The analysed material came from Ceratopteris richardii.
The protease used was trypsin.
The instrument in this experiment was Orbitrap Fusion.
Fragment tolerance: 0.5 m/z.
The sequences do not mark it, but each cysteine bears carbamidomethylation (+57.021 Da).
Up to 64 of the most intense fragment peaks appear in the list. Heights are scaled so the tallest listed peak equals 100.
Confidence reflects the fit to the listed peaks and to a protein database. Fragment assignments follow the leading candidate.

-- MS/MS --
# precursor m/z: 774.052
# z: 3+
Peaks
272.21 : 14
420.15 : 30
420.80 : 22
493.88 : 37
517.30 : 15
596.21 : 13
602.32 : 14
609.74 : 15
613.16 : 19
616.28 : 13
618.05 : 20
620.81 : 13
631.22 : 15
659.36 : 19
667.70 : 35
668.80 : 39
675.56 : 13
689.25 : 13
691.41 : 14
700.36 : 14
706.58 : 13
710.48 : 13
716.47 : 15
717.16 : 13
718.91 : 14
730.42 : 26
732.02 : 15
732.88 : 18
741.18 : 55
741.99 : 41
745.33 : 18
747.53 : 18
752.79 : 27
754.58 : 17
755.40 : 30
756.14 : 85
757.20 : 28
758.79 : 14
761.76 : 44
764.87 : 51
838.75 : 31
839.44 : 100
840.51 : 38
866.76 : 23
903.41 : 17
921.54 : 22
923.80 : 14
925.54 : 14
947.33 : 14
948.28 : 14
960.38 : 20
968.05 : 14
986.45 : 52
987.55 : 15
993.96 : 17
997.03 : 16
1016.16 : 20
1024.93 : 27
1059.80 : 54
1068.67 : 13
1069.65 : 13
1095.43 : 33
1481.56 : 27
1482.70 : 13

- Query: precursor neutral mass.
  2319.134 Da. Working: subtract the proton mass 1.00728 from the m/z, then multiply by 3.

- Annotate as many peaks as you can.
  272.21 y2, 420.15 y7++, 493.88 y8++, 517.30 b5, 596.21 y5-NH3 or y15-H2O+++, 613.16 y5, 618.05 b11++, 667.70 b12++, 730.42 y19+++, 741.18 b13++, 838.75 y14++, 839.44 y7, 840.51 y7 iso1, 986.45 y8, 987.55 y8 iso1, 1024.93 b18++, 1059.80 y18++, 1095.43 y19++, 1481.56 b13, 1482.70 b13 iso1

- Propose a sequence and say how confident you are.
  MAAQDQPHENLVFPEEVLPR
Confidence: 99%

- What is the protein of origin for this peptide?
  Photosystem II D2 protein (KP509_02G016000, A0A8T2VBA5), residues 345 to 364 (not unique: other genes encoding it, 2).

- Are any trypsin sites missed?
  No missed cleavages.